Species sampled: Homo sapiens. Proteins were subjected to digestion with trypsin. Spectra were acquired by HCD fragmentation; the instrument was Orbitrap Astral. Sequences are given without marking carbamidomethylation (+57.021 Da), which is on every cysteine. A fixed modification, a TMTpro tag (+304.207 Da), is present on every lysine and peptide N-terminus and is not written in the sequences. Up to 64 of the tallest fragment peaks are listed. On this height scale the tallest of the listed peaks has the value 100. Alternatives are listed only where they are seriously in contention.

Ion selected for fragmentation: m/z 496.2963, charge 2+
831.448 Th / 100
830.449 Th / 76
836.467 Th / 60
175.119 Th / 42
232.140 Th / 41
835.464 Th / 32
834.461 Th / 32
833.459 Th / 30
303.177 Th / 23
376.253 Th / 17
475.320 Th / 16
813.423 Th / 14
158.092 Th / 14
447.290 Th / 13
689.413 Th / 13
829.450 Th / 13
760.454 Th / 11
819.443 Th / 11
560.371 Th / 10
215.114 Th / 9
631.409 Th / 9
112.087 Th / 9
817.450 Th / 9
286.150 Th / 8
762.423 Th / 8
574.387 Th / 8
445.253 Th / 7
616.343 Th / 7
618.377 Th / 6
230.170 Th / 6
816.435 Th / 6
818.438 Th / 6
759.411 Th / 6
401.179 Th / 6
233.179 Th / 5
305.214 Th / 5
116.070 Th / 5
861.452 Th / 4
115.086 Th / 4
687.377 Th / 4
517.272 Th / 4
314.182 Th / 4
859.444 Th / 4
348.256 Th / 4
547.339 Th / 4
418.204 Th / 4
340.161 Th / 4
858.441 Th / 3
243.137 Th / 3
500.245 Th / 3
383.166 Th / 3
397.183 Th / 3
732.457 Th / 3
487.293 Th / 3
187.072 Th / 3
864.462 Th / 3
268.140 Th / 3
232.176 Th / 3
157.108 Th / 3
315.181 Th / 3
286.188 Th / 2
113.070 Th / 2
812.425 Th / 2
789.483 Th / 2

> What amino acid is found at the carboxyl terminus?
Arginine (R)

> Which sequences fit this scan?
AVVGEGR
Probability correct: 99%

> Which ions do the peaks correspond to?
175.119 = y_1 +R, 232.140 = y_2 +G, 418.204 = y_4 +GE, 517.272 = y_5 +V, 616.343 = y_6 +V, 376.253 = b_1 +A, 475.320 = b_2 +V, 574.387 = b_3 +V, 631.409 = b_4 +G, 760.454 = b_5 +E, 157.108 = y_1-H2O, 158.092 = y_1-NH3, 215.114 = y_2-NH3, 401.179 = y_4-NH3, 500.245 = y_5-NH3, 348.256 = a_1, 732.457 = a_5, 487.293 = parent-H2O++, 112.087 = Imm-R-NH3, 305.214 = tag ion